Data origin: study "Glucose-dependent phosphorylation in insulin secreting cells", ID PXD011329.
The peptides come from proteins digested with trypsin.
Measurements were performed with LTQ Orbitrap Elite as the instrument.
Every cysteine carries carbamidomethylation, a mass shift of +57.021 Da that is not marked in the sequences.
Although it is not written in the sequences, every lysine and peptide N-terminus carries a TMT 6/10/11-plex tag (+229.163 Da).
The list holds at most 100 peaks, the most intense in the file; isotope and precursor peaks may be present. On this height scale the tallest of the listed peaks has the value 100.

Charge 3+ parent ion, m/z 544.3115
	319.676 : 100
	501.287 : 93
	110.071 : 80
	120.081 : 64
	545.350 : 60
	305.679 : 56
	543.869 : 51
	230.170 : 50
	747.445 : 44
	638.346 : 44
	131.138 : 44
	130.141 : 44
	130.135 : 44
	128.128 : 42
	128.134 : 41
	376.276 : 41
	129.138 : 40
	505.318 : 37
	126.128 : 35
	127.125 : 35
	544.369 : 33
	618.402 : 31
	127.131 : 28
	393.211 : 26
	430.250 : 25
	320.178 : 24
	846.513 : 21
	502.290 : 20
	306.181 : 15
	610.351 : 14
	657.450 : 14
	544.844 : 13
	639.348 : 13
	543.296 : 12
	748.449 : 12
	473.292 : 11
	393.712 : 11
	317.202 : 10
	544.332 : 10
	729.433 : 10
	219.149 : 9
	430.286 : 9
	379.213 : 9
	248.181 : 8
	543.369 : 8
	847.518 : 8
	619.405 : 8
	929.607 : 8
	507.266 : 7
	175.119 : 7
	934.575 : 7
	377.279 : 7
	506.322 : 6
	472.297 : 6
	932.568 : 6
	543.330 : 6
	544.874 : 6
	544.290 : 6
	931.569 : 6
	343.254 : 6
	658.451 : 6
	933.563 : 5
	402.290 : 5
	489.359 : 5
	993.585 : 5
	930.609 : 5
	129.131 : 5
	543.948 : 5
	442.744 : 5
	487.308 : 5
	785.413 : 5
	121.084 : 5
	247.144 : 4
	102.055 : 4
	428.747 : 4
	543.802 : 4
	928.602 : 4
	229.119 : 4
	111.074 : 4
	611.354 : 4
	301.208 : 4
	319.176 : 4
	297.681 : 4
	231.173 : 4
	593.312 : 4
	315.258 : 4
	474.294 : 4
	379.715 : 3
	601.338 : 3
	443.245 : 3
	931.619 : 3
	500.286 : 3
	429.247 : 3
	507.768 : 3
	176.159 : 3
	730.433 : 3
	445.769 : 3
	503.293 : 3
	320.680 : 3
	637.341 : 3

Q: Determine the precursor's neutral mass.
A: In daltons, 1629.913, from (m/z − 1.00728) × 3.

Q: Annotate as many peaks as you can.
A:
y1: 376.276
y2: 505.318
y3: 618.402
y4: 747.445
y5: 846.513
y6: 993.585
y8^2: 601.338
b1: 301.208
b2: 430.250
b3: 501.287
b4: 638.346
b4^2: 319.676
b5: 785.413
b5^2: 393.211
b6^2: 442.744
b7^2: 507.266
y2-H2O: 487.308
y4-H2O: 729.433
a3: 473.292
a4: 610.351
internal-FV-CO: 219.149
internal-VE: 229.119
internal-FV: 247.144
immonium E: 102.055
immonium H: 110.071
immonium F: 120.081
whole tag: 230.170
reporter: 126.128
reporter: 127.125
reporter: 127.131
reporter: 128.128
reporter: 128.134
reporter: 129.131
reporter: 129.138
reporter: 130.135
reporter: 130.141
reporter: 131.138
immonium H iso1: 111.074
immonium F iso1: 121.084
whole tag iso1: 231.173
b4^2 iso1: 320.178
b4^2 iso2: 320.680
y1 iso1: 377.279
b5^2 iso1: 393.712
b6^2 iso1: 443.245
a3 iso1: 474.294
b3 iso1: 502.290
b3 iso2: 503.293
y2 iso1: 506.322
b7^2 iso1: 507.768
a4 iso1: 611.354
y3 iso1: 619.405
b4 iso1: 639.348
y4-H2O iso1: 730.433
y4 iso1: 748.449
y5 iso1: 847.518

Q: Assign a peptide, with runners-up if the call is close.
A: AEAHFVELEK
Est. probability: 0.99
Runners-up: none close

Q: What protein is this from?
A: Secretogranin-1 (Chgb, O35314), residues 216 to 225.